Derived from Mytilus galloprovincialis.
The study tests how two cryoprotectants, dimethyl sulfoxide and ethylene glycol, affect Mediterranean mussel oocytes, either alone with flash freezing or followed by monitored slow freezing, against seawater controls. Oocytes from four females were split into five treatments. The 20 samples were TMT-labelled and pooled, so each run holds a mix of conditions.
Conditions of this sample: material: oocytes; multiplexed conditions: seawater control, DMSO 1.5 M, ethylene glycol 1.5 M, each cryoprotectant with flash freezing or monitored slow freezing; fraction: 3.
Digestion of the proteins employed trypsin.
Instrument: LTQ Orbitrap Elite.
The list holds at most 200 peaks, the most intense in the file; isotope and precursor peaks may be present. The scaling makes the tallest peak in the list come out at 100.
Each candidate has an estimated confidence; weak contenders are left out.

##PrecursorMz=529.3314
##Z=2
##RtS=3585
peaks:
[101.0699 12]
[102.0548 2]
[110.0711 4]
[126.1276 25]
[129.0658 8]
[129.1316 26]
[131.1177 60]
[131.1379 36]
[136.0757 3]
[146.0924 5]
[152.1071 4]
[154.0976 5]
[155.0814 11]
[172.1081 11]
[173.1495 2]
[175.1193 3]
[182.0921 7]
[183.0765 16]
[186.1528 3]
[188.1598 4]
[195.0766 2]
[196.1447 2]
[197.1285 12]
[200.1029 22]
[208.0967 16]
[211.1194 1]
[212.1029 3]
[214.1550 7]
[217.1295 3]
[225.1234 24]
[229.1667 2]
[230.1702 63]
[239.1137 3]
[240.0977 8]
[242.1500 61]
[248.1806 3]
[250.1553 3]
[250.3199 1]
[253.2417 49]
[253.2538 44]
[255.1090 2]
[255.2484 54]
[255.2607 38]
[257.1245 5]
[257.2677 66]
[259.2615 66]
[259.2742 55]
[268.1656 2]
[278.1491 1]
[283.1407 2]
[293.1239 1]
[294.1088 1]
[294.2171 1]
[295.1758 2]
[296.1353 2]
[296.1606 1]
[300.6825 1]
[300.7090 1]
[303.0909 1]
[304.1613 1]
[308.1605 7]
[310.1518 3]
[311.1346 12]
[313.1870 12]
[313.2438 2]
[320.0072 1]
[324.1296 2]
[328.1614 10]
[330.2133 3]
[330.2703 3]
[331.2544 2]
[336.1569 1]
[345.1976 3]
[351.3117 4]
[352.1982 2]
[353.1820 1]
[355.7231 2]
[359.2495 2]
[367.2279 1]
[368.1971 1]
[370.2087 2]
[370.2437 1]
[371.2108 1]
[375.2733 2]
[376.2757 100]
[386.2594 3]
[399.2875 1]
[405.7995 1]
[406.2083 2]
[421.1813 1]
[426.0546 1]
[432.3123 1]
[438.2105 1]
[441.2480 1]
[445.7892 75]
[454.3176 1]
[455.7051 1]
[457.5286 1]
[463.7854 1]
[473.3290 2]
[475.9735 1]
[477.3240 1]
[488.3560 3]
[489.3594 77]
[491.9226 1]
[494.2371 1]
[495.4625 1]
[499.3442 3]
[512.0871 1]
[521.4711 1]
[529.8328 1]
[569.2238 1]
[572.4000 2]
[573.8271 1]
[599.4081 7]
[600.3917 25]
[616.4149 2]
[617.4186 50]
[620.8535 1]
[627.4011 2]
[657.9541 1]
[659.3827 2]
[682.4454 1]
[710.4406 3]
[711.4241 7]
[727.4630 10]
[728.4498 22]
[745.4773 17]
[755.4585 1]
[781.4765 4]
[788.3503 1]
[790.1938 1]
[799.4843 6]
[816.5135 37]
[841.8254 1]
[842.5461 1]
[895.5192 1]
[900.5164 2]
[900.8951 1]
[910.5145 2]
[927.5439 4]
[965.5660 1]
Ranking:
  LQAQQLK[+229.1629] [98%]
Molecular formula: C44[13C]4H85N12[15N]O13
Theoretical neutral mass: 1056.6494 Da
Intensity explained: 44%
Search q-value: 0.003
Identified fragments: 101.0699 = Imm-Q | 126.1276 = reporter | 129.1316 = reporter | 131.1379 = reporter | 214.1550 = a2 | 225.1234 = b2-NH3 | 230.1702 = tag ion | 242.1500 = b2 | 295.1758 = b3-H2O | 296.1606 = b3-NH3 | 313.1870 = b3 | 328.1614 = internal QAQ | 359.2495 = y1-NH3 | 370.2087 = internal QQL | 371.2108 = internal QQL 13C | 376.2757 = y1 | 441.2480 = b4 | 489.3594 = y2 | 599.4081 = y3-H2O | 600.3917 = y3-NH3 | 617.4186 = y3 | 727.4630 = y4-H2O | 728.4498 = y4-NH3 | 745.4773 = y4 | 799.4843 = y5-NH3 | 816.5135 = y5 | 927.5439 = y6-NH3